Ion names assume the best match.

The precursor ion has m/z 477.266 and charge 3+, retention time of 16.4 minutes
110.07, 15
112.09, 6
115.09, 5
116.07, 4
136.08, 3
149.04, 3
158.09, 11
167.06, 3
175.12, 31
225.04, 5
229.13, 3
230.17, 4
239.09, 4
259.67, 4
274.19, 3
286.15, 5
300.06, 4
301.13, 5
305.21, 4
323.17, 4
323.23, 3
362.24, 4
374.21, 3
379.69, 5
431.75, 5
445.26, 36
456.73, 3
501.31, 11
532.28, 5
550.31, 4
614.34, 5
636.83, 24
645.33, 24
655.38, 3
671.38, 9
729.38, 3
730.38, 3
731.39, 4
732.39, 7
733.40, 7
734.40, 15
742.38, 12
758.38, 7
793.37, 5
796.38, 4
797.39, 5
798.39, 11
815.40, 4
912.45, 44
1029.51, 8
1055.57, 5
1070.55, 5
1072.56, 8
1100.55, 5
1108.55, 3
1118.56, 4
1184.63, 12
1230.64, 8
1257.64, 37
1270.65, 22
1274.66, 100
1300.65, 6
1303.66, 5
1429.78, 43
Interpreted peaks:
y1: 175.12
y4: 374.21
y6: 532.28
y7: 645.33
y7++: 323.17
y8: 758.38
y8++: 379.69
y9: 815.40
y10: 912.45
y10++: 456.73
b1: 362.24
b2++: 259.67
b10: 1184.63
y1-NH3: 158.09
y2-NH3: 229.13
y3-NH3: 286.15
y9-H2O: 797.39
b2-NH3: 501.31
b4-NH3: 655.38
precursor: 1429.78
immonium R-NH3: 112.09
intact tag: 305.21
Peptide candidates:
- (tmtpro)-GRPGP(ox)P(ox)GTAGAR | 0.70
- (tmtpro)-GRP(ox)GPP(ox)GTAGAR | 0.15
Precursor neutral mass: 1428.776 Da

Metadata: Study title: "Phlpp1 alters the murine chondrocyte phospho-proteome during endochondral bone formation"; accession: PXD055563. Source organism: Mus musculus. Sample details: material: chondrocytes; extract: total protein (unenriched); fraction: 06. Proteolysis was carried out with trypsin. Analysis was carried out on Orbitrap Fusion Lumos.